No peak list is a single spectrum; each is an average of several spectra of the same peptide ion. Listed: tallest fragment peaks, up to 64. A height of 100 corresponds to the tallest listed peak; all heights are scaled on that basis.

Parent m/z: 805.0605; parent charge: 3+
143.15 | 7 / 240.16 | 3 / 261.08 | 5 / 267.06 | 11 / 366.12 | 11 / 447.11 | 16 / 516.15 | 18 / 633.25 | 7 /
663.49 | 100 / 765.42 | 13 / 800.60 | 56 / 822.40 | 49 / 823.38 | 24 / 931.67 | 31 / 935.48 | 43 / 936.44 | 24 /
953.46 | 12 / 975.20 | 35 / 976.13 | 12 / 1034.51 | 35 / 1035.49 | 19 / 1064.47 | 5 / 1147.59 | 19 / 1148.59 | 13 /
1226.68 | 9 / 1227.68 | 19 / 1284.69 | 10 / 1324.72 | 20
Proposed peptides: {"EYGDSYVSVEHLVLGFAEDKR": 0.90}
Elemental formula: C108H161N27O36 | Monoisotopic mass: 2412.1598 Da | Intensity explained: 63% | Cleavages seen: 9 of 20
What each peak is: 143.15 is y2-H2O²⁺ | 447.11 is b4-H2O | 765.42 is y6 | 800.60 is y14²⁺ | 822.40 is y7 | 823.38 is y7 13C | 931.67 is y16²⁺ | 935.48 is y8 | 936.44 is y8 13C | 975.20 is y17²⁺ | 1034.51 is y9 | 1035.49 is y9 13C | 1147.59 is y10 | 1148.59 is y10 13C | 1284.69 is y11

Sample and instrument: organism=Zea mays. Fragmentation mode: HCD. Fragment m/z values are accurate only to about 0.5.